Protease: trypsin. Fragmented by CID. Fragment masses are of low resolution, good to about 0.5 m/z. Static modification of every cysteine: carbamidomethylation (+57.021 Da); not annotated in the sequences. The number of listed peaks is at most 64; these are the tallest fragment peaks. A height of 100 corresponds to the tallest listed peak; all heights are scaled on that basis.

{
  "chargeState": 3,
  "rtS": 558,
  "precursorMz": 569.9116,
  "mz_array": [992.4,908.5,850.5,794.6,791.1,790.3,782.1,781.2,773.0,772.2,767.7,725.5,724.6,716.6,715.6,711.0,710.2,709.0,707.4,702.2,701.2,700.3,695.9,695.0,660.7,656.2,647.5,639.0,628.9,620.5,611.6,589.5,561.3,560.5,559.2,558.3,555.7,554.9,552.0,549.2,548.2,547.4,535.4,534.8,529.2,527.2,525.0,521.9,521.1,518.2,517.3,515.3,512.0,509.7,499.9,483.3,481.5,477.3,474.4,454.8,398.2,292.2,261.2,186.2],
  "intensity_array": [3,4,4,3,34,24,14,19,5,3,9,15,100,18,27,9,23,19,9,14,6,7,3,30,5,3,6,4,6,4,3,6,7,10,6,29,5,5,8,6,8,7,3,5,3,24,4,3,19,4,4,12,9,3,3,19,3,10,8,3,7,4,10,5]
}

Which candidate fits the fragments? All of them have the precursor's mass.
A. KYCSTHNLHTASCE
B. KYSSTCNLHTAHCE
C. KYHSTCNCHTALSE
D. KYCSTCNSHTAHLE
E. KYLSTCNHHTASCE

D fits best. The number of matched b and y ions is 7 for A, 6 for B, 4 for C, 15 for D and 6 for E.

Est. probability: 99%
Assigned peaks:
261.2  y2
292.2  b2
398.2  y3
454.8  y8++
483.3  b12+++
521.1  b13+++ or b4-H2O
534.8  y9++
628.9  y11++
707.4  y6
709.0  y12++
715.6  b12-H2O++ or b12-NH3++
724.6  b12++
781.2  b13++
790.3  y13++
794.6  y7
908.5  y8